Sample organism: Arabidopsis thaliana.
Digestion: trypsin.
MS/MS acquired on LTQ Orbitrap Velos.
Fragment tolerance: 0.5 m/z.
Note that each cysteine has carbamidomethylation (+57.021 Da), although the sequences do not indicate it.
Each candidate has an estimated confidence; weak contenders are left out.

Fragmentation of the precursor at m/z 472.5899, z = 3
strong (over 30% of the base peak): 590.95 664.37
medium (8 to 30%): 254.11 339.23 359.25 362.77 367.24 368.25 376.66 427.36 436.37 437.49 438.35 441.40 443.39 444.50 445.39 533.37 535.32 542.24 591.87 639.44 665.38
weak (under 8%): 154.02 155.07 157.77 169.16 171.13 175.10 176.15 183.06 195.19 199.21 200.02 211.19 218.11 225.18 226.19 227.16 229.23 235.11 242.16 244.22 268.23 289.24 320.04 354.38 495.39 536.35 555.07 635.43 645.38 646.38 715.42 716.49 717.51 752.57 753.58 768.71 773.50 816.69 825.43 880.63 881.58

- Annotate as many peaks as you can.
  218.11: y2; 289.24: y3; 436.37: y4; 535.32: y5; 268.23: y5^2+; 664.37: y6; 495.39: y9^2+; 242.16: b2; 427.36: b4; 542.24: b5; 639.44: b6; 752.57: b7; 376.66: b7^2+; 881.58: b8; 441.40: b8^2+; 635.43: b12^2+; 590.95: b11-H2O^2+; 536.35: y5 iso1; 665.38: y6 iso1; 753.58: b7 iso1

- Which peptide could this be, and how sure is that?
  LKGQDPLEVM[Oxidation]AAK - 0.99

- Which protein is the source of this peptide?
  Serrate RNA effector molecule (SE, Q9ZVD0), residues 459 to 471; the same sequence is also encoded elsewhere (other genes: 1).

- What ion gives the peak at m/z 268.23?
  The ion observed at m/z 268.23 is y5^2+. It represents the last 5 residues (VMAAK), charge 2+.